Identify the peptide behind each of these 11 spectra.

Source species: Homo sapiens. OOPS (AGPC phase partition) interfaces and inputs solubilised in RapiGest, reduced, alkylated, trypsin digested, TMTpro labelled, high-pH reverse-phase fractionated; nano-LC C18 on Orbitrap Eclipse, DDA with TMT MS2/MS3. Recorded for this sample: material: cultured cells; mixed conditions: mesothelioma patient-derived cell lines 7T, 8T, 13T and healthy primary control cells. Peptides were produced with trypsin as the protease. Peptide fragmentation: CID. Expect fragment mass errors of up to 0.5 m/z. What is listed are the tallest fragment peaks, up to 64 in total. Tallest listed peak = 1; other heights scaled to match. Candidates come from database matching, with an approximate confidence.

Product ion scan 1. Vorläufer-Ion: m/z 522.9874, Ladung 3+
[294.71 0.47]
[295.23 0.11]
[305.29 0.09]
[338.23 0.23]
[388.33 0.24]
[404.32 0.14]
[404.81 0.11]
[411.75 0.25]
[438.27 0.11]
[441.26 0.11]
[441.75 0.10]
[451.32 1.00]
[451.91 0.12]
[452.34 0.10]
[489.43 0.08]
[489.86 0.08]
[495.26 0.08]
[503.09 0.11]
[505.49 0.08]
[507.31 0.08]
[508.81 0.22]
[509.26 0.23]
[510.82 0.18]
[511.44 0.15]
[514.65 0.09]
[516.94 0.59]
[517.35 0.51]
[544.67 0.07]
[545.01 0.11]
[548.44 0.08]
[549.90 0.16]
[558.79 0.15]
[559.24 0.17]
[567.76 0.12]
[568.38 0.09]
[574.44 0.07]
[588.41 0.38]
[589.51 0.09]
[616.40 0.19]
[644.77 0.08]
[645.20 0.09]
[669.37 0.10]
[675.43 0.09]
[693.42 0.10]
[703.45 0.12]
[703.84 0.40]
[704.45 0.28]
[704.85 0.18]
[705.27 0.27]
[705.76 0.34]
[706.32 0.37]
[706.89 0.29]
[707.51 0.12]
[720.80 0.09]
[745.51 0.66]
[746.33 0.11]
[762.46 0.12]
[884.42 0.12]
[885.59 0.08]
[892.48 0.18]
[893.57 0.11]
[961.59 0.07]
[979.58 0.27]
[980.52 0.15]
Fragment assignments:
- 451.32: y1
- 588.41: y2
- 294.71: y2^2
- 675.43: y3
- 338.23: y3^2
- 411.75: y4^2
- 404.32: b1
- 517.35: b2
- 616.40: b3
- 745.51: b4
- 892.48: b5
- 979.58: b6
- 558.79: b7^2
- 961.59: b6-H2O
- 589.51: y2 M+1
- 746.33: b4 M+1
- 893.57: b5 M+1
- 980.52: b6 M+1
Candidates, best first:
* (tmtpro)-VLVEFSHK(tmtpro), probability 99%
Elemental formula: C61[13C]14H121N13[15N]4O18 | Cleavages seen: 7 of 7 | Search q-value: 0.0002 | Source protein: COMM domain-containing protein 10 (COMMD10, Q9Y6G5) | Residues: 175-182

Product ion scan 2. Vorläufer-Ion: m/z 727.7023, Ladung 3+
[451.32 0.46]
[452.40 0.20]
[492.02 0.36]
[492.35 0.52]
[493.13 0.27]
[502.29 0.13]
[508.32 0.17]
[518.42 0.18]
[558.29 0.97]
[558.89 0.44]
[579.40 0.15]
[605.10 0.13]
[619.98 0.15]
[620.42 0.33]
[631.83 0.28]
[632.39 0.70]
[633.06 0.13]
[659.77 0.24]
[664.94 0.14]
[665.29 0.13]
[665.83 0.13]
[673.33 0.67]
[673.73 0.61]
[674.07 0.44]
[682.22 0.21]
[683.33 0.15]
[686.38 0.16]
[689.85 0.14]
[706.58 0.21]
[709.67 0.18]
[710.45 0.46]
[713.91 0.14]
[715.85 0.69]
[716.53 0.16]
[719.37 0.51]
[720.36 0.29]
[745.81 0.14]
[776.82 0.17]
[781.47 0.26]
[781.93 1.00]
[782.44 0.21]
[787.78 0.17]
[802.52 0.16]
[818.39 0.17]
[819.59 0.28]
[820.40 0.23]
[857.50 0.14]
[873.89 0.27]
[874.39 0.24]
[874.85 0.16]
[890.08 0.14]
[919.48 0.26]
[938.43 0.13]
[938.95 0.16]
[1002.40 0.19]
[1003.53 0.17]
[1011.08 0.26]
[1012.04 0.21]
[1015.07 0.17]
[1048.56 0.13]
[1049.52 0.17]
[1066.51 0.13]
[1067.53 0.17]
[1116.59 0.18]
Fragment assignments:
- 492.35: y4
- 620.42: y5
- 719.37: y6
- 818.39: y7
- 919.48: y8
- 1066.51: y9
- 1002.40: b6
- 631.83: b8^2
- 781.47: b11^2
- 873.89: b13^2
- 938.43: b14^2
- 673.33: b9-H2O^2
- 720.36: y6 M+1
Candidates, best first:
* (tmtpro)-FGYDTNLFTVVQGEMR, probability 90%
Elemental formula: C92[13C]7H150N22[15N]2O29S | Cleavages seen: 9 of 15 | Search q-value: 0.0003 | Source protein: Centrosomal protein of 170 kDa (CEP170, Q5SW79) | Residues: 89-104

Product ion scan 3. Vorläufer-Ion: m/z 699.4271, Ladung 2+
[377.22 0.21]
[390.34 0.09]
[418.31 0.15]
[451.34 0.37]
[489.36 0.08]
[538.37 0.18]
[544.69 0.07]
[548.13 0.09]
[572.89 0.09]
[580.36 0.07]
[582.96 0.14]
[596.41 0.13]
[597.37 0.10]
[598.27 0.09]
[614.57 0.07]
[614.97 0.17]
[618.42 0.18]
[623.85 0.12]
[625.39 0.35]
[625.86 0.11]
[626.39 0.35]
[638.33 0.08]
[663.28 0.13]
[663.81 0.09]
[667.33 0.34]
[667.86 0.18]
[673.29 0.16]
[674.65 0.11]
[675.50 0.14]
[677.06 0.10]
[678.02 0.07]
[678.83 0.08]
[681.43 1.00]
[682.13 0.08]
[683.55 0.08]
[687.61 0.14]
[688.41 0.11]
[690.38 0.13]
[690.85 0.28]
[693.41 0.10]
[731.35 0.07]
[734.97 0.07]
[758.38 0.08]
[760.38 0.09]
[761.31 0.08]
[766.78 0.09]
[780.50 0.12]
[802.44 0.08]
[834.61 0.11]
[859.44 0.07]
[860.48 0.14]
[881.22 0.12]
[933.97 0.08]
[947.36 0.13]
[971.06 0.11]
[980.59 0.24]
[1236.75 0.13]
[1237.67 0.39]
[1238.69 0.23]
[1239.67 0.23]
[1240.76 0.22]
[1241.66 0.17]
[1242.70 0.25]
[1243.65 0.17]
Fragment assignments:
- 451.34: y1
- 538.37: y2
- 667.33: y3
- 780.50: y4
- 980.59: y6
- 418.31: b1
- 489.36: b2
- 618.42: b3
- 731.35: b4
- 860.48: b5
- 390.34: a1
- 690.38: parent-H2O^2
Candidates, best first:
* (tmtpro)-IAELESK(tmtpro), probability 99%
Elemental formula: C50[13C]14H110N10[15N]4O19 | Cleavages seen: 6 of 6 | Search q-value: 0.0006 | Source protein: Centrosomal protein of 55 kDa (CEP55, Q53EZ4) | Residues: 139-145

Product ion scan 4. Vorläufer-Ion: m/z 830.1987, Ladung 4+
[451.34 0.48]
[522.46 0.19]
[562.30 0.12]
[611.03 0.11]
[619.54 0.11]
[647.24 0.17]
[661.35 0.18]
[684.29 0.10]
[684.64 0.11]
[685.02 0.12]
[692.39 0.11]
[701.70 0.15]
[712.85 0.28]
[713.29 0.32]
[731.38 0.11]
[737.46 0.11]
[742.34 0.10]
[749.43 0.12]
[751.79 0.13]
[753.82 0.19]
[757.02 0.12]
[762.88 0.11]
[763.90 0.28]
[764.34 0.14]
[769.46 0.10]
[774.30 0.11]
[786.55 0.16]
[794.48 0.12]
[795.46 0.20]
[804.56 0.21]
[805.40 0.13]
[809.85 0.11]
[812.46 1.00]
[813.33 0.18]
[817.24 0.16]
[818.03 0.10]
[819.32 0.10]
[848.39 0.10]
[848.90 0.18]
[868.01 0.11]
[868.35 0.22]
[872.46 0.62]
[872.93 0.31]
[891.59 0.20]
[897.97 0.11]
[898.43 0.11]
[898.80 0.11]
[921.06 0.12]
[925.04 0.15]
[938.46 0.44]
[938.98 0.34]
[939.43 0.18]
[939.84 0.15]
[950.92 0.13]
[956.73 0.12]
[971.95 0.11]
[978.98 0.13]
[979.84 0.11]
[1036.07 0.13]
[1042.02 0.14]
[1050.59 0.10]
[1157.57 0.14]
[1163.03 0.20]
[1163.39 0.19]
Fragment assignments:
- 451.34: y1
- 522.46: y2
- 737.46: y4
- 891.59: y6
- 713.29: y11^2
- 897.97: y15^2
- 938.46: b16-H2O^2
Candidates, best first:
* (tmtpro)-SADFVVEAIGTEVGTLGFSIEGPSQAK(tmtpro), probability 90%
Elemental formula: C136[13C]14H239N31[15N]4O48 | Cleavages seen: 6 of 26 | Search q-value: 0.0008 | Source protein: Filamin-C (FLNC, Q14315) | Residues: 589-615

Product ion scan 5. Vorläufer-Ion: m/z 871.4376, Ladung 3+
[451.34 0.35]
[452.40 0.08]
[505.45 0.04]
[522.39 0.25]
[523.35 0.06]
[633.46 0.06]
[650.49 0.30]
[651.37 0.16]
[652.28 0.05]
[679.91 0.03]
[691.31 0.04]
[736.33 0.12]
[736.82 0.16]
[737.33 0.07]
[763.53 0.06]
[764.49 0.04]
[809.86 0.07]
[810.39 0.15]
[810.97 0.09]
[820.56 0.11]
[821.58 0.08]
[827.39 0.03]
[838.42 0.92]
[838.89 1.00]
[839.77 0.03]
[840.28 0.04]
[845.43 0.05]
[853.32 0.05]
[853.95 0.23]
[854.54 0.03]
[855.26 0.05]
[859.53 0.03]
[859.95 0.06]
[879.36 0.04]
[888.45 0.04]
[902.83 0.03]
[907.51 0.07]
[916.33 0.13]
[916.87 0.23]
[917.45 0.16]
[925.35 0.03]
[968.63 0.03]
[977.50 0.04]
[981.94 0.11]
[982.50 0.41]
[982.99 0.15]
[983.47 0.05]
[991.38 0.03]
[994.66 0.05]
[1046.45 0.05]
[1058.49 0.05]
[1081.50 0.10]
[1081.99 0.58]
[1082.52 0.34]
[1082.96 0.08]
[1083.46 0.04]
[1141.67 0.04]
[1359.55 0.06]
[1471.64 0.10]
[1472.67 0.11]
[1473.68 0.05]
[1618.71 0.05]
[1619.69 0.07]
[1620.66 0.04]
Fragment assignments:
- 451.34: y1
- 522.39: y2
- 650.49: y3
- 763.53: y4
- 820.56: y5
- 907.51: y6
- 994.66: y7
- 1141.67: y8
- 679.91: b9^2
- 1471.64: b10
- 736.82: b10^2
- 1618.71: b11
- 809.86: b11^2
- 853.32: b12^2
- 925.35: b14^2
- 981.94: b15^2
- 1081.99: b17^2
- 633.46: y3-NH3
- 916.33: b14-H2O^2
- 452.40: y1 M+1
- 523.35: y2 M+1
- 651.37: y3 M+1
- 764.49: y4 M+1
- 1472.67: b10 M+1
Candidates, best first:
* (tmtpro)-SIFDDDMDDIFSSGIQAK(tmtpro), probability 90%
Elemental formula: C102[13C]14H180N22[15N]4O39S | Cleavages seen: 9 of 17 | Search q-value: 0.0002 | Source protein: WASH complex subunit 2A (WASHC2A, Q641Q2) | Residues: 1289-1306

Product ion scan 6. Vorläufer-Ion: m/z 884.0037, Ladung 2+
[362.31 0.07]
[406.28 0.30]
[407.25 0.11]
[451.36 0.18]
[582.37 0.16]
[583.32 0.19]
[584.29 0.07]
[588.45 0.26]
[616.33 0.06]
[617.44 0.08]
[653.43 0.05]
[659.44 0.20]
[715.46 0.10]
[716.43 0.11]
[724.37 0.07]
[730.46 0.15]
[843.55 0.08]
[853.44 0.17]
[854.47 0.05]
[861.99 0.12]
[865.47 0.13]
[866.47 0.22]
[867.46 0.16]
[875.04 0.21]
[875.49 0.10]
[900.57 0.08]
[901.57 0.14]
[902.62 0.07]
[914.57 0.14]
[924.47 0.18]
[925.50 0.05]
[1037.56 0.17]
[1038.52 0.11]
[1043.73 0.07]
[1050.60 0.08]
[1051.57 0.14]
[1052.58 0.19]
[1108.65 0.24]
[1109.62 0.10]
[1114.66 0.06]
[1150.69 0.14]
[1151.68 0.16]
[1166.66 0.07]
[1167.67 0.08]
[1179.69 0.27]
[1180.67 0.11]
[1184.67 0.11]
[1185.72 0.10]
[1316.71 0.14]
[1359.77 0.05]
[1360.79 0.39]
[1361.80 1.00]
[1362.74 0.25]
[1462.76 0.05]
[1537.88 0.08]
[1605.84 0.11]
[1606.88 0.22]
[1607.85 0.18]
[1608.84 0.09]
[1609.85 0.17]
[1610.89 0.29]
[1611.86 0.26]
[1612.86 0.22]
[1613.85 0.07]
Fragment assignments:
- 451.36: y1
- 588.45: y2
- 659.44: y3
- 730.46: y4
- 843.55: y5
- 914.57: y6
- 1043.73: y7
- 1114.66: y8
- 653.43: b3
- 724.37: b4
- 853.44: b5
- 924.47: b6
- 1037.56: b7
- 1108.65: b8
- 1179.69: b9
- 1316.71: b10
- 1151.68: a9
- 875.04: parent-H2O^2
- 854.47: b5 M+1
- 925.50: b6 M+1
- 1038.52: b7 M+1
- 1109.62: b8 M+1
- 1180.67: b9 M+1
Candidates, best first:
* (tmtpro)-SNFAEALAAHK(tmtpro), probability 99%
Elemental formula: C67[13C]14H129N17[15N]4O22 | Cleavages seen: 8 of 10 | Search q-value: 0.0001 | Source protein: Protein disulfide-isomerase (P4HB, P07237) | Residues: 32-42

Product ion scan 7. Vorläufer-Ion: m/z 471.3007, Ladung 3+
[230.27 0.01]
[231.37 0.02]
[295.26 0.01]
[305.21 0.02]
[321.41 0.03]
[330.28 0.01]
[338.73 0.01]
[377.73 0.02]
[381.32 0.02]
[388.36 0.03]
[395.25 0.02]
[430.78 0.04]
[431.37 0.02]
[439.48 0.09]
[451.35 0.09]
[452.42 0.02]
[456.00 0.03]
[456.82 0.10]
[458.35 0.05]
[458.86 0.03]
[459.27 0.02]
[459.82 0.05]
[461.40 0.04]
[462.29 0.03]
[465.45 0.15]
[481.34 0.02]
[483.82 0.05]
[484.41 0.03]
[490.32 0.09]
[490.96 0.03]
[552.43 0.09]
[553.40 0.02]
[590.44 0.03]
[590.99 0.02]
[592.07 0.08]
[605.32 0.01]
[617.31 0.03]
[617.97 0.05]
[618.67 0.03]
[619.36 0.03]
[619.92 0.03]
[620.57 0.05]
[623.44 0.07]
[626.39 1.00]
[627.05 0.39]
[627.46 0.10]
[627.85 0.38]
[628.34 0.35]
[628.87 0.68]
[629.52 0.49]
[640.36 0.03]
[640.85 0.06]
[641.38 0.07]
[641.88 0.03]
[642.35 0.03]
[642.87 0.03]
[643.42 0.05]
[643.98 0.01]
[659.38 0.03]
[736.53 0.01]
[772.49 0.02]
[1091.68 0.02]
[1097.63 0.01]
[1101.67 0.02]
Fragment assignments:
- 451.35: y1
- 552.43: y2
- 623.44: y3
- 736.53: y4
- 461.40: b1
- 395.25: b4^2
- 430.78: b5^2
- 659.38: b3-NH3
- 465.45: parent-H2O^3
- 452.42: y1 M+1
- 553.40: y2 M+1
Candidates, best first:
* (tmtpro)-RQSLATK(tmtpro), probability 90%
Elemental formula: C49[13C]14H112N14[15N]4O17 | Cleavages seen: 5 of 6 | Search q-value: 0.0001 | Source protein: Unconventional myosin-Ic (MYO1C, O00159) | Residues: 734-740

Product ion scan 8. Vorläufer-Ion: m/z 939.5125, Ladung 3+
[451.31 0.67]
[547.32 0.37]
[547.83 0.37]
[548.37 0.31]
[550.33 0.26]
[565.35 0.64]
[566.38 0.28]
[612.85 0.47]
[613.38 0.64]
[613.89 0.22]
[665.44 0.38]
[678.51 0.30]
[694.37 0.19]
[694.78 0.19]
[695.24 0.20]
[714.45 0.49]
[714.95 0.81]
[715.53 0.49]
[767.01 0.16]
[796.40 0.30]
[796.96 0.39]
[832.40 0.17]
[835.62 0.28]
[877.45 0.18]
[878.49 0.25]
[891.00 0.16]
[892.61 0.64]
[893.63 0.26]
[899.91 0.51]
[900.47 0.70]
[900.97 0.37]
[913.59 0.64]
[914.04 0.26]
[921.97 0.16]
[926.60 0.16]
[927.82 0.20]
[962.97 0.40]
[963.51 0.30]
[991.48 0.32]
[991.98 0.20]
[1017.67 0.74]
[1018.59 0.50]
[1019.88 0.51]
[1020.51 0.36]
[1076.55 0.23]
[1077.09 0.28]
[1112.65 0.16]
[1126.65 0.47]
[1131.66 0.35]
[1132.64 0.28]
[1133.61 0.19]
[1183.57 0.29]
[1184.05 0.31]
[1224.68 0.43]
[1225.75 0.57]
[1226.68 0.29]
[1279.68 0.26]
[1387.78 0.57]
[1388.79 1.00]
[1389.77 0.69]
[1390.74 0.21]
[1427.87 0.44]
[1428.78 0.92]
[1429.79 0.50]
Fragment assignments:
- 451.31: y1
- 550.33: y2
- 665.44: y3
- 835.62: y5
- 1279.68: b8
- 913.59: b13^2
- 1019.88: b16^2
- 1076.55: b17^2
- 1184.05: b19^2
- 892.61: y6 or b5
- 962.97: y15^2 or b14^2
- 991.48: y7 or b15^2
Candidates, best first:
* (tmtpro)-QLAQFC(cam)NITTC(cam)LAVGGLDVK(tmtpro), probability 90%
Elemental formula: C111[13C]14H208N28[15N]4O36S2 | Cleavages seen: 7 of 19 | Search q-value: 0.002 | Source protein: Probable ATP-dependent RNA helicase DDX27 (DDX27, Q96GQ7) | Residues: 280-299

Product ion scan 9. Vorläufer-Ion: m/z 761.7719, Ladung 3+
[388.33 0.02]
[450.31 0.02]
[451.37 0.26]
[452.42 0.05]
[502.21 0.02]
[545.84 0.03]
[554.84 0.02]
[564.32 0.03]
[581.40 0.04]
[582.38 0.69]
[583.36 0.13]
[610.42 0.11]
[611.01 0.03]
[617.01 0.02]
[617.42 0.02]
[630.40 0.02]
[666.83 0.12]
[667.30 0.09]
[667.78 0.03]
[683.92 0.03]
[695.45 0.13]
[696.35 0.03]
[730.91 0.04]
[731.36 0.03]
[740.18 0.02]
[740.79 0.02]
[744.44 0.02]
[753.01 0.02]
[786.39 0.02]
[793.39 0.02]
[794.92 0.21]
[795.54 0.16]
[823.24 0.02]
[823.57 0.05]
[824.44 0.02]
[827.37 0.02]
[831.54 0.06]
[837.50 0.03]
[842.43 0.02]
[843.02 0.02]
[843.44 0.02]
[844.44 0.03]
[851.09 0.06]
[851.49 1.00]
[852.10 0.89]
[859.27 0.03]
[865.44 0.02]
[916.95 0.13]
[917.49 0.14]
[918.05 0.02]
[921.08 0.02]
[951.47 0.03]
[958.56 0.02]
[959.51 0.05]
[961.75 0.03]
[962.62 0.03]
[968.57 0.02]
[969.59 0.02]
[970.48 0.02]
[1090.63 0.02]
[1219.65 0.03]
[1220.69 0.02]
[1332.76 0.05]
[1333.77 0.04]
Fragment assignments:
- 451.37: y1
- 582.38: y2
- 695.45: y3
- 823.57: y4
- 617.42: b3
- 831.54: b5
- 959.51: b6
- 1090.63: b7
- 545.84: b7^2
- 1219.65: b8
- 610.42: b8^2
- 1332.76: b9
- 666.83: b9^2
- 730.91: b10^2
- 794.92: b11^2
- 851.49: b12^2
- 917.49: b13^2
- 564.32: y2-H2O
- 452.42: y1 M+1
- 583.36: y2 M+1
- 696.35: y3 M+1
- 824.44: y4 M+1
- 1220.69: b8 M+1
- 1333.77: b9 M+1
Candidates, best first:
* (tmtpro)-AIQTLQMELQQIMK(tmtpro), probability 99%
Elemental formula: C88[13C]14H177N21[15N]4O28S2 | Cleavages seen: 10 of 13 | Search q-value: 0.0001 | Source protein: Glutamine--fructose-6-phosphate aminotransferase [isomerizing] 2 (GFPT2, O94808) | Residues: 306-319

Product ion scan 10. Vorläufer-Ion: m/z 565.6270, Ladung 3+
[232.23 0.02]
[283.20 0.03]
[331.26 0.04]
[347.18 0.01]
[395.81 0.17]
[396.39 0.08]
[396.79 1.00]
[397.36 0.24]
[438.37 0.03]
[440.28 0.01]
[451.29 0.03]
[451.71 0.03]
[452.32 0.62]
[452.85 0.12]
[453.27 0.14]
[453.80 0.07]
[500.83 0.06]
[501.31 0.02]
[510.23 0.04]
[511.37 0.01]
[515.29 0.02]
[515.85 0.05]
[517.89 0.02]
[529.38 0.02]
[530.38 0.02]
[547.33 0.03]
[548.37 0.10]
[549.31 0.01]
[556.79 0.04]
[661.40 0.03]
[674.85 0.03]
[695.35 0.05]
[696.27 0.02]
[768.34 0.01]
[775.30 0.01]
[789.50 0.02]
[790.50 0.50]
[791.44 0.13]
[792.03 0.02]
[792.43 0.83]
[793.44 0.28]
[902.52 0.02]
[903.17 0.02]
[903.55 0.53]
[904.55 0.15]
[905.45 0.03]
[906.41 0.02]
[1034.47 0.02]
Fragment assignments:
- 347.18: y3
- 510.23: y4
- 695.35: y6
- 792.43: y7
- 396.79: y7^2
- 1034.47: y9
- 517.89: y9^2
- 548.37: b2
- 661.40: b3
- 331.26: b3^2
- 790.50: b4
- 395.81: b4^2
- 903.55: b5
- 452.32: b5^2
- 500.83: b6^2
- 674.85: b9^2
- 511.37: y4 M+1
- 549.31: b2 M+1
- 696.27: y6 M+1
- 791.44: b4 M+1
- 793.44: y7 M+1
- 904.55: b5 M+1
Candidates, best first:
* (tmtpro)-NELEIPGQYDGR, probability 99%
Elemental formula: C67[13C]7H116N18[15N]2O25 | Cleavages seen: 7 of 11 | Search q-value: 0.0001 | Source protein: DNA-dependent protein kinase catalytic subunit (PRKDC, P78527) | Residues: 3697-3708

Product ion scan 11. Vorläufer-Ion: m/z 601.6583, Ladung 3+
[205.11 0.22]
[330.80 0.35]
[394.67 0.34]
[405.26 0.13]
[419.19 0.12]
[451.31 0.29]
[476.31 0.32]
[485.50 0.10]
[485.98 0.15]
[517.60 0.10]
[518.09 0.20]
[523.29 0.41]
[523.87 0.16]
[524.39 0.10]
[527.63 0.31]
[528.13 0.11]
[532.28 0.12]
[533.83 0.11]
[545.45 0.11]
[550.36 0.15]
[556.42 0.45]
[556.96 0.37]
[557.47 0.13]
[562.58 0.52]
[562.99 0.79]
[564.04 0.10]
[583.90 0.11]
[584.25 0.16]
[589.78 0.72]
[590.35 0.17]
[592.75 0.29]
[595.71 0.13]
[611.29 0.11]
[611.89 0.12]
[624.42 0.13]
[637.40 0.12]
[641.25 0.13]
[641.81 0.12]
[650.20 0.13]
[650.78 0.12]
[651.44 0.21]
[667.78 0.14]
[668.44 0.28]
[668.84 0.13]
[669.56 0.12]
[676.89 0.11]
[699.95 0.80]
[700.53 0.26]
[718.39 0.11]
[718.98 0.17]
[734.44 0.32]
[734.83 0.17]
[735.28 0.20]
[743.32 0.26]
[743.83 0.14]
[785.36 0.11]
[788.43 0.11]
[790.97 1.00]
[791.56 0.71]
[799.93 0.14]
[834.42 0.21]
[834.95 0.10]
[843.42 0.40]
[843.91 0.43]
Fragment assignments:
- 205.11: y2
- 405.26: y4
- 651.44: y6
- 419.19: b1
- 532.28: b2
- 788.43: b4
- 699.95: b9^2
- 743.32: b10^2
- 799.93: b11^2
- 843.91: b12^2
- 734.44: b10-H2O^2
- 790.97: b11-H2O^2
Candidates, best first:
* (tmtpro)-NIQQYNSFVSLSV, probability 90%
Elemental formula: C75[13C]7H128N18[15N]2O25 | Cleavages seen: 8 of 12 | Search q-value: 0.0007 | Source protein: cAMP-dependent protein kinase type I-alpha regulatory subunit (PRKAR1A, P10644) | Residues: 369-381